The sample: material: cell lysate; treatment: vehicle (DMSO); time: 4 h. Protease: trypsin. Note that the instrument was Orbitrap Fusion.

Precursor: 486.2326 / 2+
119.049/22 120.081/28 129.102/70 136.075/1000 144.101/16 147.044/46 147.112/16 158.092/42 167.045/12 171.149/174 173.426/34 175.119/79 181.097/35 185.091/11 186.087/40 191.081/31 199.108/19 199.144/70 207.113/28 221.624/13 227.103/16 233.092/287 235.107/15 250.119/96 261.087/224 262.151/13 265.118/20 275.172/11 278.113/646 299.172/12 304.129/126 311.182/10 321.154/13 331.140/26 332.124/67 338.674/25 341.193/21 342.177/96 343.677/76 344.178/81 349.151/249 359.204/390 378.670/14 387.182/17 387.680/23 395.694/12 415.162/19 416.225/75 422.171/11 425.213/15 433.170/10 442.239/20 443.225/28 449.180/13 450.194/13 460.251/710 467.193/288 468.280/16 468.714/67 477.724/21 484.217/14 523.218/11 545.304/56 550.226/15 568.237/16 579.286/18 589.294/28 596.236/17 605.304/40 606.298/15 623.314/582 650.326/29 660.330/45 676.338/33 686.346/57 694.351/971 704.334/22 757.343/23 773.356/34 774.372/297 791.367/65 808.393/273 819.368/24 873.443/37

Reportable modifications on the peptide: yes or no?
No reportable modification.

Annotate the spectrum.
175.12 = y1 +R, 262.15 = y2 +S, 359.20 = y3 +P, 460.25 = y4 +T, 623.31 = y5 +Y, 694.35 = y6 +A, 808.39 = y7 +N, 278.11 = b2 +YN, 349.15 = b3 +A, 158.09 = y1-NH3, 341.19 = y3-H2O, 342.18 = y3-NH3, 442.24 = y4-H2O, 443.23 = y4-NH3, 221.62 = y4-H2O++, 605.30 = y5-H2O, 676.34 = y6-H2O, 338.67 = y6-H2O++, 791.37 = y7-NH3, 395.69 = y7-H2O++, 261.09 = b2-NH3, 331.14 = b3-H2O, 332.12 = b3-NH3, 596.24 = b5-NH3, 250.12 = a2, 321.15 = a3, 477.72 = prec-NH3++, 181.10 = internal TP-H2O, 185.09 = internal PS, 186.09 = internal NA, 199.11 = internal TP, 207.11 = internal AY-CO, 235.11 = internal AY, 265.12 = internal YT, 136.08 = Imm-Y

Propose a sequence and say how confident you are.
YNAYTPSR
Confidence: 0.99
Other candidates: none in contention

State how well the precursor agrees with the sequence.
Calculation gives m/z 486.2327, hence an error of -0.2 ppm.